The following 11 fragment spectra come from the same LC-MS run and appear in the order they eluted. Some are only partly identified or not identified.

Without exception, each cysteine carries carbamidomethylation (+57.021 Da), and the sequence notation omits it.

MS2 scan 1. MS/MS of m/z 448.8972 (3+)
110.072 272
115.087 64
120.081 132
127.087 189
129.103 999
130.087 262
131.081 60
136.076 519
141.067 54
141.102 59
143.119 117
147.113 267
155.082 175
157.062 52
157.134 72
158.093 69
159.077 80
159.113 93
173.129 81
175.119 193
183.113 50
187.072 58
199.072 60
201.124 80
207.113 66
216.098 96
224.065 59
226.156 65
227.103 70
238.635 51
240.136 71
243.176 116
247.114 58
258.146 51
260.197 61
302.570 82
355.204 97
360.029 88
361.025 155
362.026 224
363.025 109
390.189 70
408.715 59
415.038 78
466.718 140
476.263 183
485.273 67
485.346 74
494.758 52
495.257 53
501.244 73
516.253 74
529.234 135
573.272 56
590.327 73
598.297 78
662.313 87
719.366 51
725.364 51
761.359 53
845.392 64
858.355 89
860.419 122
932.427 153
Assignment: NELKNDEQNLK, probability 0.75
Labelled peaks:
ion	m/z
y1-H2O+	129.103
y1-NH3+	130.087
y1+	147.113
a2+	216.098
y2+	260.197
b4+	485.273
y8++	494.758
y8++ iso1	495.257
y7+	860.419

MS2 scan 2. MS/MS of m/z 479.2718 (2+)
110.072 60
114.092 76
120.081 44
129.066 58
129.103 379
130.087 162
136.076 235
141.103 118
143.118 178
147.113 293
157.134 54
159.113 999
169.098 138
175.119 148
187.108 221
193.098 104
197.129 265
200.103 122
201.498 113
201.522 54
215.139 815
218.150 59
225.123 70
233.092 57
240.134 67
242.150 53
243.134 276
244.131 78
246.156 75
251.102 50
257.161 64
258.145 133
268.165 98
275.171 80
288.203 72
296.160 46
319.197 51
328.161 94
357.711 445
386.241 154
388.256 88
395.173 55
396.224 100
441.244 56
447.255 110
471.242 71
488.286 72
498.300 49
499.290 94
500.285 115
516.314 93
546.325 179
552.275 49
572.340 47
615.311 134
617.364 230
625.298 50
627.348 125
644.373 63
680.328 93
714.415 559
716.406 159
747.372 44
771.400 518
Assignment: ELAQQIQK, probability 0.95
Monoisotopic mass: 956.5291 Da
Share of listed intensity explained: 30%
Labelled peaks:
ion	m/z
y1-H2O+	129.103
y1-NH3+	130.087
y1+	147.113
a2+	215.139
b2-H2O+	225.123
b2+	243.134
y2-H2O+	257.161
y2-NH3+	258.145
y2+	275.171
b3-H2O+	296.160
AQQ internal	328.161
y3+	388.256
LAQQ internal	441.244
y4-NH3+	499.290
y4+	516.314
b5-H2O+	552.275
y5-NH3+	627.348
y5+	644.373

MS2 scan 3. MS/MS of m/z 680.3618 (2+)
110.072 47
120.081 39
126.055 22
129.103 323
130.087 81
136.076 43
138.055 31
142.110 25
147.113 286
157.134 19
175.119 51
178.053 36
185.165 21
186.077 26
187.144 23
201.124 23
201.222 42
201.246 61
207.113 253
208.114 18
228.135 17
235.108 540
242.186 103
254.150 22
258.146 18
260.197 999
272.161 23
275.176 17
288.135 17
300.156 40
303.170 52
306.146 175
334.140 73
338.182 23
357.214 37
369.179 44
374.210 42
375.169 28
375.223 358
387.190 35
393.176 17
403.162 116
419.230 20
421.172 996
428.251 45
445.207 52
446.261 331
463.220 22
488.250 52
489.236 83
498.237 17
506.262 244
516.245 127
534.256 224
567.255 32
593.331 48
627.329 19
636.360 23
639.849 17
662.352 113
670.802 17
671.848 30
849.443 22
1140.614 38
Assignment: no reliable match

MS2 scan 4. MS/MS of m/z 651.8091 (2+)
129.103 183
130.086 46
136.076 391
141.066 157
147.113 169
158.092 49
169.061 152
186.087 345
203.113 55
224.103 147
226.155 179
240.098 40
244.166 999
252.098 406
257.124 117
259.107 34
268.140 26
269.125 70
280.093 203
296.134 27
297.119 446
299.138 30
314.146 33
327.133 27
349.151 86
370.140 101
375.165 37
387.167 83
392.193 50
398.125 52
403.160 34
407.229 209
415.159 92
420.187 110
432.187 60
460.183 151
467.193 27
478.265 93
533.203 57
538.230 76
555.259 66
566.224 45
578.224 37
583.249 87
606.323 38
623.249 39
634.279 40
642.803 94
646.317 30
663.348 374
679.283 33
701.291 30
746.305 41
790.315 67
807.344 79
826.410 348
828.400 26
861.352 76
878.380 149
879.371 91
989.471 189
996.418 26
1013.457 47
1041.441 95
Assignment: unknown

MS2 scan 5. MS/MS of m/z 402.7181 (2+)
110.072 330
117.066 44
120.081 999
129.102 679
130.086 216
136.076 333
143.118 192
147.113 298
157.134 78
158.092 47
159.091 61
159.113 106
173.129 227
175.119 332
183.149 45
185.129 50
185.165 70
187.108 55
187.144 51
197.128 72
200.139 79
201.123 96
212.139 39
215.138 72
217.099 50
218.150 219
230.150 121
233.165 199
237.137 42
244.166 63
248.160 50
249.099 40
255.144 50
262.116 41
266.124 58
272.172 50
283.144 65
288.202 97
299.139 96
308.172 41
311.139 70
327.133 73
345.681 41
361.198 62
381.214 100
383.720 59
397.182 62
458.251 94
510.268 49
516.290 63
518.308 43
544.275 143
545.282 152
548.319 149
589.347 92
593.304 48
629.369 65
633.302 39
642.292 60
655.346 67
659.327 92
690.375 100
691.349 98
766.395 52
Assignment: no peptide assigned

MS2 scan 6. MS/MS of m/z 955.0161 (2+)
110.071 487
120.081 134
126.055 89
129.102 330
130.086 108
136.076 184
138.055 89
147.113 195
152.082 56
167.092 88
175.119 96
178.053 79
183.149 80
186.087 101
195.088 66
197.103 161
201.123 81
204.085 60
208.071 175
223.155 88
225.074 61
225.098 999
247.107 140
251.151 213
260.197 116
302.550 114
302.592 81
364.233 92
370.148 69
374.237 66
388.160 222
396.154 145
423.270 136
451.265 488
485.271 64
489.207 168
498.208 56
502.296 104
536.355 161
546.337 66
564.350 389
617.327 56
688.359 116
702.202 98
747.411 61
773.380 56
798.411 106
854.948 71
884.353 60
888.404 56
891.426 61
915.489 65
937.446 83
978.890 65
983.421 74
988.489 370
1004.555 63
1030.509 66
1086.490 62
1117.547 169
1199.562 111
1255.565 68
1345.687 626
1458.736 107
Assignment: TVLHLPEDKETVESAIK, probability 0.90
Monoisotopic mass: 1908.0204 Da
Share of listed intensity explained: 38%
From protein: Serpin domain-containing protein (GEV33_015518, A0A8J6H4V3)
Labelled peaks:
ion	m/z
imm(H)	110.071
y1-H2O+	129.102
y1-NH3+	130.086
y1+	147.113
b2+	201.123
y2+	260.197
LHL internal	364.233
a4+	423.270
b4+	451.265
a5+	536.355
b5-H2O+	546.337
b5+	564.350
y7+	747.411
y14++	798.411
y15++	854.948
y9+	1004.555
y12+	1345.687

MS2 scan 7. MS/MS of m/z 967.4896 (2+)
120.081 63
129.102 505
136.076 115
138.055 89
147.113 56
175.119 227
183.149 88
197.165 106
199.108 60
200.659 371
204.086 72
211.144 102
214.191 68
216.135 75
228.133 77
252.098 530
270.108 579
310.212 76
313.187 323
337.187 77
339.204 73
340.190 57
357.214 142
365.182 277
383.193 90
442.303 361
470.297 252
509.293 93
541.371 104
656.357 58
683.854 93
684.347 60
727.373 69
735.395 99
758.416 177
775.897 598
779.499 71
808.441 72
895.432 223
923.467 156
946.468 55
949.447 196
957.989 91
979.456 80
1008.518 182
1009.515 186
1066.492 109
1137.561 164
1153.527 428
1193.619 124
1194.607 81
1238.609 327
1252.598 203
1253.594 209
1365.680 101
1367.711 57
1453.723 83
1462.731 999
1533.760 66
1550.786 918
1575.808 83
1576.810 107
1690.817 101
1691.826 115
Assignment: not identified
A peptide near this m/z would explain some peaks: KIDLPIVSSSTCQSQLR [z=2] - y1+ 175.119, b3+ 357.214, b4+ 470.297, b7+ 779.499, y8+ 979.456, y9+ 1066.492, y10+ 1153.527, y11+ 1252.598, y12+ 1365.680, y13+ 1462.731, y14+ 1575.808

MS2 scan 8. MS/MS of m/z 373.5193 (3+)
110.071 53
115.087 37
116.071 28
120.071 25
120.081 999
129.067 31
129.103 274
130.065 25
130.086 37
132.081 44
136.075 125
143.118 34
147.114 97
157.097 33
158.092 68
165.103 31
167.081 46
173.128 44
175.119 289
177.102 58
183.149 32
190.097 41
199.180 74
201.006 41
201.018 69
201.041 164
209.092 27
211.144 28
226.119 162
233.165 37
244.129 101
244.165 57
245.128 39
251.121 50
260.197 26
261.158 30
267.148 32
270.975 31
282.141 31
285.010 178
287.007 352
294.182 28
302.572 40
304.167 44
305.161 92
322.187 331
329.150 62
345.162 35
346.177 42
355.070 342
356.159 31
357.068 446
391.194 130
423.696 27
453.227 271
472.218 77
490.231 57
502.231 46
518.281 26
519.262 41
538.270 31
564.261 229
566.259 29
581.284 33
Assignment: DKFFQMFR, probability 0.90
Monoisotopic mass: 1117.5379 Da
Share of listed intensity explained: 42%
Labelled peaks:
ion	m/z
imm(F)	120.081
y1-NH3+	158.092
y1+	175.119
b2-H2O+	226.119
b2+	244.129
y2-NH3+	305.161
y2+	322.187
b3+	391.194
y3+	453.227
b4+	538.270
y4-NH3+	564.261
y4+	581.284

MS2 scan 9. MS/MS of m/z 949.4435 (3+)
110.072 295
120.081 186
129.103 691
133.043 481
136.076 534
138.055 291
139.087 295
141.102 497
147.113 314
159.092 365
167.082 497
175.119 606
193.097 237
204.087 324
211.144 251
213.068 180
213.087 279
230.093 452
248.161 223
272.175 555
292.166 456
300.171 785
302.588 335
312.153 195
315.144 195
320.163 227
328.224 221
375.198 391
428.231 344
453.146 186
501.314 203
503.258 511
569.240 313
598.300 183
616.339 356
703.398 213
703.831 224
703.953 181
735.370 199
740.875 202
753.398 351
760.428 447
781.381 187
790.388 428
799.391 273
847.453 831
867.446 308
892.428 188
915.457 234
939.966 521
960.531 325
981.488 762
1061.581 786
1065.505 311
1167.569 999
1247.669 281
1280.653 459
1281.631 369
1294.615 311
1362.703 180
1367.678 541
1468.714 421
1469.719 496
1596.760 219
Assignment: unknown
A peptide near this m/z would explain some peaks: LWQTSLWNNHIQAER [z=2] - y1+ 175.119, b2+ 300.171, y3+ 375.198, b3+ 428.231, y4+ 503.258, y5+ 616.339, y6+ 753.398, y7+ 867.446, y8+ 981.488, y9+ 1167.569, y10+ 1280.653, y11+ 1367.678

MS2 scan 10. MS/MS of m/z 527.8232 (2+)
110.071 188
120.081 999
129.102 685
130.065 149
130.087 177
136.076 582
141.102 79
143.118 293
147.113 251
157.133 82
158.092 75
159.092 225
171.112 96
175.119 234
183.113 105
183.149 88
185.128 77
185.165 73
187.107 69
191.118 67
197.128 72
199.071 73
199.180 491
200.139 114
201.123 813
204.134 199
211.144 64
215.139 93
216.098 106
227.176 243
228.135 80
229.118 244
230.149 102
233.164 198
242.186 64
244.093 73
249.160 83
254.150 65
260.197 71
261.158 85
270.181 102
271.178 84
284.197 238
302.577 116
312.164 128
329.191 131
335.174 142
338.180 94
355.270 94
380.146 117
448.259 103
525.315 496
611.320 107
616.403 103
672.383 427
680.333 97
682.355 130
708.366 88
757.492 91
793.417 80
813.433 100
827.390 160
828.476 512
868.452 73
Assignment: unidentified

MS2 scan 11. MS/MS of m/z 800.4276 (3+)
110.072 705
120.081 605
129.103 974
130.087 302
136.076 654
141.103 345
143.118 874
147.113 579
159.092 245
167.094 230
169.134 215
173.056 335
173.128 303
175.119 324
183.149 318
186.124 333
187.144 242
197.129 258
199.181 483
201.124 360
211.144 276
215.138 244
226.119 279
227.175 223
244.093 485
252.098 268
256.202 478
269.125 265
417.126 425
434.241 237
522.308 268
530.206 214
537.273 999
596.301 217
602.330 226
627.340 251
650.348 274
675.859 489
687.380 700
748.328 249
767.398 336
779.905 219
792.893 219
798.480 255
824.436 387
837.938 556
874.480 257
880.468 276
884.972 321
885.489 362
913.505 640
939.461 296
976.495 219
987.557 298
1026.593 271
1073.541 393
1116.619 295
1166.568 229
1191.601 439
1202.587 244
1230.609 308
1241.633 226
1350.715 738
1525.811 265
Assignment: ISSETIFVTAPHETTGGIIGVNR, probability 0.85
Monoisotopic mass: 2398.2492 Da
Share of listed intensity explained: 18%
Labelled peaks:
ion	m/z
imm(H)	110.072
imm(F)	120.081
a2+	173.128
y1+	175.119
b2+	201.124
y12++	627.340
y13++	675.859
y17++	884.972
y10+	987.557
y13+	1350.715

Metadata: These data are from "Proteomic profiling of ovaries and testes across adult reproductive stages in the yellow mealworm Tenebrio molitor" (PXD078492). The sample under study is from Tenebrio molitor. Sample conditions: material: ovary; time: 1 days post-eclosion. enzyme=trypsin. MS2 spectra: HCD, acquired on Q Exactive HF.